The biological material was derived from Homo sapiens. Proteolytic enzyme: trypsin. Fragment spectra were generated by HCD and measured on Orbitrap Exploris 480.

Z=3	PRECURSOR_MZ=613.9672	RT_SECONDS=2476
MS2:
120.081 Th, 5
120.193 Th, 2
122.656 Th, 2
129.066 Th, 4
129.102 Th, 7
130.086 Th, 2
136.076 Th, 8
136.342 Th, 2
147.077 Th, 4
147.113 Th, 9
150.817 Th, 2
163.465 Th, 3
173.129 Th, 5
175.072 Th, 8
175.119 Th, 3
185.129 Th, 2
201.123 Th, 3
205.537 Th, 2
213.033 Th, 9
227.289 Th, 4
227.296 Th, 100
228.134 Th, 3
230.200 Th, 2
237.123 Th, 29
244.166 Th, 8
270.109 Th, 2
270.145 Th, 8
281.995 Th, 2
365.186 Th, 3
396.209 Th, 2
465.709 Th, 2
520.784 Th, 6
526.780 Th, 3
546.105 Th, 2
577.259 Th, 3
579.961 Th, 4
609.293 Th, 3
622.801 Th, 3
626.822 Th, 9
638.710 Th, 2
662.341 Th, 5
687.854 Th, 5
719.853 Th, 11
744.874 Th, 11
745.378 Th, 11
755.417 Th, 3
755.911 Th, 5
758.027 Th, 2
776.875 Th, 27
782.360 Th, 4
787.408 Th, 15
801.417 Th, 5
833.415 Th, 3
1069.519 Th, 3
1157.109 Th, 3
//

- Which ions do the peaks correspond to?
  120.081 [imm. F] | 129.102 [y_1-H2O] | 130.086 [y_1-NH3] | 147.077 [a_2] | 147.113 [y_1] | 175.072 [b_2] | 270.145 [b_3-H2O] | 365.186 [y_3] | 526.780 [y_9 2+] | 626.822 [y_11 2+] | 662.341 [y_12 2+] | 687.854 [y_13-CH4SO 2+] | 719.853 [y_13 2+] | 744.874 [y_14-CH4SO 2+] | 745.378 [y_14-CH4SO 2+ isotope] | 776.875 [y_14 2+] | 801.417 [y_15-CH4SO 2+] | 833.415 [y_15 2+]

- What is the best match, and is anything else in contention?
  SSINDAAEFRVVADAM(ox)K (confidence 0.99)